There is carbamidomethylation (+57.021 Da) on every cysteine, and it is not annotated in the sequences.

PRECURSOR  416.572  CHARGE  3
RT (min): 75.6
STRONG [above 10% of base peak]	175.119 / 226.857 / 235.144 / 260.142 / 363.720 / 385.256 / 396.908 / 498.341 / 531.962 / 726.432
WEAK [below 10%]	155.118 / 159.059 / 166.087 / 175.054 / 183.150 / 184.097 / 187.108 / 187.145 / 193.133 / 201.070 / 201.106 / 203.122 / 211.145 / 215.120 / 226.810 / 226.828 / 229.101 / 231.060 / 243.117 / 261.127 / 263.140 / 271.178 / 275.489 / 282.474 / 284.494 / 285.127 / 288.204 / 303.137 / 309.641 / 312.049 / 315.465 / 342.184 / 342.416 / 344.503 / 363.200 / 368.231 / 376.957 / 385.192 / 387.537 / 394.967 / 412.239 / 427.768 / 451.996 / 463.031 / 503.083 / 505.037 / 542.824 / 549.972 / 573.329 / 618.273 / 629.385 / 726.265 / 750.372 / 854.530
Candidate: YVMKPMLPIR [almost certain, 99%]
Modified residues: none
Elemental formula: C58H98N14O12S2
Share of listed intensity explained: 61%
Protein: Chain length determinant protein (wzzB, P76372)
Taxon: Escherichia coli
Precursor neutral mass: 1246.694 Da
Residues the ladder does not order: none
Marked peaks:
726.432  y6
385.256  y3
235.144  a2
175.119  y1
498.341  y4
260.142  internal MK
363.720  y6(2+)
629.385  y5
288.204  y2
427.768  y7(2+)
368.231  y3-NH3
193.133  y3(2+)
263.140  b2
854.530  y7
229.101  internal PM
750.372  b6
342.184  internal PML
183.150  internal LP-CO
201.106  internal PM-CO
211.145  internal LP
271.178  y2-NH3
542.824  y9(2+)

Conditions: The origin of the sample is Escherichia coli. Conditions of this sample: material: cells. The enzyme used for digestion was trypsin. The experiment used HCD for fragmentation.